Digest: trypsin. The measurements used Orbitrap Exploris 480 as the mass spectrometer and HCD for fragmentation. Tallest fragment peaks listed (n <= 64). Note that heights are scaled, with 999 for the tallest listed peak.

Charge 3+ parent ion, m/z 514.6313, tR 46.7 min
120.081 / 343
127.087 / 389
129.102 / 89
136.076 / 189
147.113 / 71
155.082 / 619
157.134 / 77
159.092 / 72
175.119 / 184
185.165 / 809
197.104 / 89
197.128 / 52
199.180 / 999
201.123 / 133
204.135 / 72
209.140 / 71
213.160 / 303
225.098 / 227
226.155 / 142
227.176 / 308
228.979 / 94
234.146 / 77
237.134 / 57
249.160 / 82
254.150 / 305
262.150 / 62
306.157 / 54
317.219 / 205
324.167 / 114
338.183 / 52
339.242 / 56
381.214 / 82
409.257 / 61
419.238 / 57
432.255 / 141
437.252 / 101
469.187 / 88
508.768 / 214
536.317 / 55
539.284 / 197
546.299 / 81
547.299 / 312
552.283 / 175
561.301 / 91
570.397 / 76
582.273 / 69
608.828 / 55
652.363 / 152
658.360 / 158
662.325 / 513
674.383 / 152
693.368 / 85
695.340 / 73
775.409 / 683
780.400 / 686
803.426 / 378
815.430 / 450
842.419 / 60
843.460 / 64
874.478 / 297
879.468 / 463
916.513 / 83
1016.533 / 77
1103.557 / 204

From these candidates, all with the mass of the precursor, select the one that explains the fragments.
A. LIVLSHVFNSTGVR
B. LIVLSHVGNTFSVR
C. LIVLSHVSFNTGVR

Option C, LIVLSHVSFNTGVR.

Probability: 0.99
What each peak is: y1 = 175.119, y4 = 432.255, y5 = 546.299, y6 = 693.368, y7 = 780.400, y8 = 879.468, y9 = 1016.533, y9^2 = 508.768, y10 = 1103.557, y10^2 = 552.283, y11^2 = 608.828, y12^2 = 658.360, b2 = 227.176, y6-18^2 = 338.183, a2 = 199.180, SHV-18 internal = 306.157, SHV internal = 324.167, VLSH internal = 437.252, imm F = 120.081
Looks chimeric with: VIYLGTFSK (2+, m/z 514.29): y1 = 147.113, b2 = 213.160, y2 = 234.146, y3 = 381.214, y5 = 539.284, y6 = 652.363, y7 = 815.430